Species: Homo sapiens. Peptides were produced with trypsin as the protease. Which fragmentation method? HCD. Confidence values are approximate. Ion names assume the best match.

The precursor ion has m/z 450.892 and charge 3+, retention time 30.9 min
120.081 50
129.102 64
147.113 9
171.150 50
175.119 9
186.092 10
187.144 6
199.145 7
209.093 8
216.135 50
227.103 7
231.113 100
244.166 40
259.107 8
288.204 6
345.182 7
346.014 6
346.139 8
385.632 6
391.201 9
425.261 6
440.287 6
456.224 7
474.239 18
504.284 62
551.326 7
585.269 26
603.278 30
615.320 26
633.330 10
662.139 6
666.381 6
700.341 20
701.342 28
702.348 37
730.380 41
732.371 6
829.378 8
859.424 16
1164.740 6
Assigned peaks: 147.113 -> y1 +K; 244.166 -> y2 +P; 391.201 -> y3 +M(+15.99); 504.284 -> y4 +L; 633.330 -> y5 +E; 730.380 -> y6 +P; 859.424 -> y7 +E; 129.102 -> y1-H2O; 440.287 -> y4-CH4SO; 615.320 -> y5-H2O; 666.381 -> y6-CH4SO; 259.107 -> b2-H2O; 346.139 -> b3-H2O; 474.239 -> b4-H2O; 603.278 -> b5-H2O; 829.378 -> b7-H2O; 209.093 -> int EP-H2O; 216.135 -> int SK; 227.103 -> int EP; 120.081 -> immonium F
Putative peptide: EFSKEPELM(+15.99)PK (very high)
Formula: C60H95N13O20S
Bond coverage: 7 of 10
Neutral mass: 1349.654 Da
Order not fixed by the main ion series: E1-K4